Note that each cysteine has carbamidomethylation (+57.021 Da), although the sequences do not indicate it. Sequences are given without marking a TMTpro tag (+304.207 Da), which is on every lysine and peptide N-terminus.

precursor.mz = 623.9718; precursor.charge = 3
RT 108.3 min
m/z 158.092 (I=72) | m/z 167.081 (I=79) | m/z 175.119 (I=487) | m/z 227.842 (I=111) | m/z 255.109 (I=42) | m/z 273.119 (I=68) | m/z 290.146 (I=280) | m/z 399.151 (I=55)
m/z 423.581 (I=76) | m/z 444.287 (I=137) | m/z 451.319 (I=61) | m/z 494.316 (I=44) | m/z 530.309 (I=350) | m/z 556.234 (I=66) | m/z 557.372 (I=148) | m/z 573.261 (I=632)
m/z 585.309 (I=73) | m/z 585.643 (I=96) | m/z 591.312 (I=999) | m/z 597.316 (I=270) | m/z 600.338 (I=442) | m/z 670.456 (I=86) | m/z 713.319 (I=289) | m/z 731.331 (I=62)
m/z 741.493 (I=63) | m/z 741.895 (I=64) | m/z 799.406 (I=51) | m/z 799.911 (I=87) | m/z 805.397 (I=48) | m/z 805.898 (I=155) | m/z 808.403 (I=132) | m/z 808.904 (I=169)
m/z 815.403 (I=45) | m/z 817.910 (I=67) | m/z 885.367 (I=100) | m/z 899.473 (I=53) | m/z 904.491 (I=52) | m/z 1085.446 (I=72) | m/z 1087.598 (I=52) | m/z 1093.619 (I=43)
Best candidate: RLIAEGDAS(+79.97)PGEDR
Certainty: 90%
Intensity explained: 72%
Cleavages seen: 5 of 13
Organism: Homo sapiens
Observed mass: 1868.894 Da
Residues the ladder does not order: R1-E5, G6-D7, A8-S9, P10-E12
Peak annotations:
ion	m/z
y1-NH3	158.09
y1	175.12
y2-NH3	273.12
y2	290.15
PGED internal	399.15
b5 2+	444.29
b7 2+	530.31
y5-NH3	556.23
b2-NH3	557.37
y5	573.26
precursor-H3PO4 3+	591.31
b9-H3PO4 2+	600.34
b3-NH3	670.46
y7-H3PO4	713.32
b4-NH3	741.49
b12-H3PO4 2+	741.90
b13-H3PO4 2+	799.41
b13-H3PO4 2+ isotope	799.91
y9-H3PO4	885.37
y11-H3PO4	1085.45

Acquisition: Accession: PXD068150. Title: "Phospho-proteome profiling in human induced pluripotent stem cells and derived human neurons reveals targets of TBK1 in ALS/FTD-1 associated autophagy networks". The sample is from Homo sapiens. Conditions of this sample: method: TMTpro 18-plex, Orbitrap HCD MS2. Proteins were proteolysed with trypsin. Ions fragmented via HCD.